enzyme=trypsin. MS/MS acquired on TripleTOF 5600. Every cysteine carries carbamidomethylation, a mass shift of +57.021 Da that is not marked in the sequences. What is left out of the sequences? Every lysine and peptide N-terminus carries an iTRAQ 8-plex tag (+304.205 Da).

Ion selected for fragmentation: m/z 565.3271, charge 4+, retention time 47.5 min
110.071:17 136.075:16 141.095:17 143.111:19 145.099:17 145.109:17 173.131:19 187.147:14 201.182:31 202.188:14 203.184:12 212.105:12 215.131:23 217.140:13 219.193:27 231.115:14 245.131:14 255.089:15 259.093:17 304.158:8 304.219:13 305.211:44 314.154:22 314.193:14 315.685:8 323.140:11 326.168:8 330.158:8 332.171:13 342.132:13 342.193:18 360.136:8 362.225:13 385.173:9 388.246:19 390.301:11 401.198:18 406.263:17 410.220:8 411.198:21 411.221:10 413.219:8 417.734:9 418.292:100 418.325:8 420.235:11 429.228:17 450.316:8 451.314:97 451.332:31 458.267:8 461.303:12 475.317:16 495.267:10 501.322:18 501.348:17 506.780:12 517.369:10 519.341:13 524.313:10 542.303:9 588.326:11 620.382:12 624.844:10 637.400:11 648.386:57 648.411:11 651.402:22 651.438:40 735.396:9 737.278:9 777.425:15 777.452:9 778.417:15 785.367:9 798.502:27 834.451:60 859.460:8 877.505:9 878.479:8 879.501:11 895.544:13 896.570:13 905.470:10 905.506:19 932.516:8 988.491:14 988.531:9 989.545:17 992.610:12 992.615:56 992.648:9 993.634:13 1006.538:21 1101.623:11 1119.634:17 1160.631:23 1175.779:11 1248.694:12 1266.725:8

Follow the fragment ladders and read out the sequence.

In neutral form, the 4+ precursor at m/z 565.3271 has a mass of 2257.279 Da.

The y ladder begins at 19.018 (water plus a proton) and is read from the C-terminus:
y1 451.314: +432.296 = K(+304.21)
y3 651.438: +200.124 = possibly L/I + S, or T + V
y4 798.502: +147.064 = F
y5 895.544: +97.042 = P
y6 992.610: +97.066 = P
Interval from the last y ion to the full peptide (MH+): 1265.68 = an open gap

b series, N-terminal end first, starting from the mass of a proton (1.007):
b1 418.292: +417.285 = L/I with the terminal +304.21
b2 519.341: +101.049 = T
b3 648.386: +129.045 = E
b4 777.425: +129.039 = E
b5 834.451: +57.026 = G
b6 905.506: +71.055 = A
b7 1006.538: +101.032 = T
b8 1119.634: +113.096 = L/I

Between the cleavages of b 1119.634 and y 992.610, by the precursor mass: 147.05 = F

These steps get as far as LTEEGATLFPPF<200.124>K, leaving the gaps open. L is written for L/I.

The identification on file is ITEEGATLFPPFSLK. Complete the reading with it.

The gap of 200.124 is SL, calculated 200.116.
Whole peptide: calculated 2257.282 Da, measured 2257.279.

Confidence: 99%
Peak identities:
intact tag: 305.211
a1: 390.301
b1: 418.292
y1: 451.314
b2: 519.341
a3: 620.382
b3: 648.386
y3: 651.438
b4: 777.425
y4: 798.502
b5: 834.451
y5: 895.544
b6: 905.506
b7-H2O: 988.531
y6: 992.610
b7: 1006.538
b8-H2O: 1101.623
b8: 1119.634
b9-H2O: 1248.694